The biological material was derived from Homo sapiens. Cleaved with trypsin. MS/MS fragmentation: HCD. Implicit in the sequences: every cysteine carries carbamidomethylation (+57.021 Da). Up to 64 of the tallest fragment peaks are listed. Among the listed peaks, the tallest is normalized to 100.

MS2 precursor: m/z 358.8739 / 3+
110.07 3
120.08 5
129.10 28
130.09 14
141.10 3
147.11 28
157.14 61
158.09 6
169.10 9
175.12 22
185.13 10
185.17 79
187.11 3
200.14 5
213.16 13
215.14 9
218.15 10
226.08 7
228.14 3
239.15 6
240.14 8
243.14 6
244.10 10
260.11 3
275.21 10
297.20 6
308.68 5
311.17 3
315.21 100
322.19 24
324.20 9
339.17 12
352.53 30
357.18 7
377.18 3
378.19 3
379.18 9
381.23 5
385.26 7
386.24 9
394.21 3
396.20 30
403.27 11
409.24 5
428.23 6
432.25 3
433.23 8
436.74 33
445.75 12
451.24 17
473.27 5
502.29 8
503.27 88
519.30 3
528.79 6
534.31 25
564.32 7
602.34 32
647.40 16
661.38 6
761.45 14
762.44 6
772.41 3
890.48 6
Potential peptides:
- AIENLMQKK (0.99)
Formula: C46H83N13O14S
Calculated mass: 1073.5903 Da
Precursor error: +8.9 ppm
Matched intensity: 32%
Backbone bonds with an ion: 8 of 8
Precursor neutral mass: 1073.600 Da
Order not shown by the fragments: none
Explained peaks: 147.11 is y1, 275.21 is y2, 403.27 is y3, 534.31 is y4, 647.40 is y5, 324.20 is y5 2+, 761.45 is y6, 381.23 is y6 2+, 890.48 is y7, 445.75 is y7 2+, 502.29 is y8 2+, 185.13 is b2, 129.10 is y1-H2O, 130.09 is y1-NH3, 385.26 is y3-H2O, 386.24 is y3-NH3, 436.74 is y7-H2O 2+, 157.14 is a2